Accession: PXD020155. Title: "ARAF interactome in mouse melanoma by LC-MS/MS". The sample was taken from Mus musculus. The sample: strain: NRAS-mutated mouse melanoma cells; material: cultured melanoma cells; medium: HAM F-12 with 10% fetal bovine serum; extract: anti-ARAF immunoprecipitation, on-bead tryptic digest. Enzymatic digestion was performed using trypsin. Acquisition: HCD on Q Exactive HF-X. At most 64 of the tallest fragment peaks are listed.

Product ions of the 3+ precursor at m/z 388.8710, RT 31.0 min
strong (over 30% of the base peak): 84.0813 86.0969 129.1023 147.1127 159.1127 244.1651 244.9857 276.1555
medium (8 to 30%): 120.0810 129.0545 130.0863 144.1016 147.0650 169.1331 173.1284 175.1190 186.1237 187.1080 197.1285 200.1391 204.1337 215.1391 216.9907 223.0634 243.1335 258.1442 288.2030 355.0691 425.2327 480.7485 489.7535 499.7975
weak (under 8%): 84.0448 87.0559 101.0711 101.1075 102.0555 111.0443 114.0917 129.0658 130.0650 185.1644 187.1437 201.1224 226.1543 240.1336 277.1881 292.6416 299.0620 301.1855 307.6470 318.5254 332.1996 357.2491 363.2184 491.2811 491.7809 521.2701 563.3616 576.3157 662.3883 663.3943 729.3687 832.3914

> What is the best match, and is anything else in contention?
SVEGEFRGVGK (confident)

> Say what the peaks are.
{"84.0448": "imm(E-H2O)", "84.0813": "imm(K-NH3)", "101.1075": "imm(K)", "102.0555": "imm(E)", "120.0810": "imm(F)", "129.1023": "y1-H2O", "130.0863": "y1-NH3", "147.1127": "y1", "159.1127": "a2", "186.1237": "y2-H2O", "187.1080": "b2", "204.1337": "y2", "332.1996": "y6++", "425.2327": "y8++", "480.7485": "y9-H2O++", "489.7535": "y9++", "663.3943": "y6"}

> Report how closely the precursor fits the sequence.
From the calculated m/z, 388.8718, an error of -2.0 ppm follows.

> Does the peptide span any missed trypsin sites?
The peptide has 1, after R7.

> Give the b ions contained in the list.
b2.